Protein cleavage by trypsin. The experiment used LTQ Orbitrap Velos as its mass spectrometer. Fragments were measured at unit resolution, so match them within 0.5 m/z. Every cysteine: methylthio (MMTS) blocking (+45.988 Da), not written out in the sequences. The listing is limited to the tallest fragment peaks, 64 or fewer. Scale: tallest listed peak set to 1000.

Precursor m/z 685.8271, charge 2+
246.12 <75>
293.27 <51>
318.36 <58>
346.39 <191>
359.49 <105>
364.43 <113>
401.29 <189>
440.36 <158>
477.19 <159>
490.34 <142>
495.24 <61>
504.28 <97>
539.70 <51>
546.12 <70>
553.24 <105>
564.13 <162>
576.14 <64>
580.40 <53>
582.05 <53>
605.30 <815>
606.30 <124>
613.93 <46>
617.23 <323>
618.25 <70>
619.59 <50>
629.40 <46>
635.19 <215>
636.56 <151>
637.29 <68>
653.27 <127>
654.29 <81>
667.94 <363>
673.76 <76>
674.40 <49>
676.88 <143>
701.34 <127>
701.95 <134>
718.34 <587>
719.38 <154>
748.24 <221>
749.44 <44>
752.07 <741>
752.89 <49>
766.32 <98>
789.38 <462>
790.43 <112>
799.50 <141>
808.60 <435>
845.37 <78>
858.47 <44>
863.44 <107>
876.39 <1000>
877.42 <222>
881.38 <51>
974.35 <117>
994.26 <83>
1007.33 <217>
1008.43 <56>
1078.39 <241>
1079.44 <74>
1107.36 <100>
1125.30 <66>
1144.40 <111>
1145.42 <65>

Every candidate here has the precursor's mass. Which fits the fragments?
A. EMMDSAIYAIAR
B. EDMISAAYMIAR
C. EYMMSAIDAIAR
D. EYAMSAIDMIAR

EYAMSAIDMIAR, option D.

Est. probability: 99%
Explained peaks: 246.12 (y2), 477.19 (b4-18), 490.34 (y4), 495.24 (b4), 504.28 (y9^2+), 539.70 (y10^2+), 564.13 (b5-18), 582.05 (b5), 605.30 (y5), 606.30 (y5 13C), 635.19 (b6-18), 653.27 (b6), 676.88 (precursor-18^2+), 701.34 (y6-17), 718.34 (y6), 719.38 (y6 13C), 748.24 (b7-18), 749.44 (b7-18 13C), 766.32 (b7), 789.38 (y7), 790.43 (y7 13C), 858.47 (y8-18), 876.39 (y8), 877.42 (y8 13C), 881.38 (b8), 1007.33 (y9), 1008.43 (y9 13C), 1078.39 (y10), 1079.44 (y10 13C), 1107.36 (b10-18)